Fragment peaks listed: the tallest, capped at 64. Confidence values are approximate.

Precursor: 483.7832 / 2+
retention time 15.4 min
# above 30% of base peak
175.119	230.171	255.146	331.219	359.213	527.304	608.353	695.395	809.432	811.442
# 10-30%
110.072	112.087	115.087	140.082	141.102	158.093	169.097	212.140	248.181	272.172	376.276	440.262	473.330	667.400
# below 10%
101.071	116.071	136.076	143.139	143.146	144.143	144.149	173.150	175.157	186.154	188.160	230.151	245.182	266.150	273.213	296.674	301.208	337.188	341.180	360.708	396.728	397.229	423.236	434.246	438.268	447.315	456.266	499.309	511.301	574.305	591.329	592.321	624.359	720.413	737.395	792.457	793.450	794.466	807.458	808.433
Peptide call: [TMT6plex]-EPAPAPR (99%)
Mods: a TMT 6/10/11-plex tag on the N-terminus; Chemical formula: C40[13C]4H72N11[15N]O12; Calculated monoisotopic mass: 965.5497 Da; Precursor error: +2.2 ppm; Order taken from the database: none
Labelled peaks:
112.087,imm R-17
141.102,PA-28 internal
158.093,y1-17
169.097,PA internal
175.119,y1
230.171,cleaved tag
255.146,y2-17
266.150,PAP internal
272.172,y2
331.219,a1
337.188,PAPA internal
359.213,b1
423.236,y4-17
440.262,y4
456.266,b2
499.309,a3
511.301,y5
527.304,b3
591.329,y6-17
608.353,y6
624.359,b4
667.400,a5
695.395,b5

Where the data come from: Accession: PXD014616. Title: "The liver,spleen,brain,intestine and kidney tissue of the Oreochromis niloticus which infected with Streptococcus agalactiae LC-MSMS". The sample is from Oreochromis niloticus niloticus. The sample: fraction: 5. Enzyme: trypsin. The measurements used Q Exactive as the mass spectrometer and HCD for fragmentation.